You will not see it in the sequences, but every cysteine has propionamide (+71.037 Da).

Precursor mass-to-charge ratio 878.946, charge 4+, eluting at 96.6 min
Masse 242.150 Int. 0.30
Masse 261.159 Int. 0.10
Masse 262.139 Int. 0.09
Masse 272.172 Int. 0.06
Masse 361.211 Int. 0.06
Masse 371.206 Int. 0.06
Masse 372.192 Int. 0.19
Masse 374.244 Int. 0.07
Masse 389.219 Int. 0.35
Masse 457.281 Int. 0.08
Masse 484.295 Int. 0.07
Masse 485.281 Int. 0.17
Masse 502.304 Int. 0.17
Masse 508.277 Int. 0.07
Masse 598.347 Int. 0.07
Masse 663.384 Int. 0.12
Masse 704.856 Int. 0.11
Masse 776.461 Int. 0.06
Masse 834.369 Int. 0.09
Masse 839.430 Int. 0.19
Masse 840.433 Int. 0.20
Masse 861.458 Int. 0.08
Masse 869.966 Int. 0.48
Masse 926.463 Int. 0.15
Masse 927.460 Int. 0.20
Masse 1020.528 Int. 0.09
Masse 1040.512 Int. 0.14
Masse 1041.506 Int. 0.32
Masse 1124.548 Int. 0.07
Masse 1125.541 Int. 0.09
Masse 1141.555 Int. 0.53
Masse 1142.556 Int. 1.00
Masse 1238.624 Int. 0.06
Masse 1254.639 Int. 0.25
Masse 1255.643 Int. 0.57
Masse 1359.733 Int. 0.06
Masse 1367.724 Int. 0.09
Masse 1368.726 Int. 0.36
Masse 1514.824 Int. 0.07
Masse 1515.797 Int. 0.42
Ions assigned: 663.384 y6; 834.369 b7; 1020.528 y9; 861.458 y22^3; 1124.548 b19-NH3^2; 776.461 y7; 1238.624 b21-NH3^2
Proposed sequence: IPYSEPM(+15.99)PLSFEEKPVYIQDLDEIGQLAFK 0.60
Observed mass: 3511.755 Da

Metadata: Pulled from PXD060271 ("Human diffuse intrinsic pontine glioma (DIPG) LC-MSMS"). Taxonomy: Homo sapiens. Digestion was done with trypsin. Spectra from Q Exactive HF, fragmentation method HCD.